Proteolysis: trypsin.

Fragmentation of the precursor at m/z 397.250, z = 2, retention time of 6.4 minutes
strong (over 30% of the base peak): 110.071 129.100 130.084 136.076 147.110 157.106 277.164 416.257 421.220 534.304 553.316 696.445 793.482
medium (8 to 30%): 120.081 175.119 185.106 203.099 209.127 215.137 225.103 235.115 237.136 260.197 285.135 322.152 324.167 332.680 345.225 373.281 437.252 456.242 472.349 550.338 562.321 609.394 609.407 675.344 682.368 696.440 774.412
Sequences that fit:
1. SHVPLLK | 95%
Calculated monoisotopic mass: 792.4858 Da
Intensity explained: 20%
Backbone bonds with an ion: 3 of 6
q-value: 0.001
Precursor neutral mass: 792.485 Da
Identified fragments:
- H immonium, 110.07
- y2, 260.20
- b3, 324.17
- y3, 373.28
- b4, 421.22
- b5, 534.30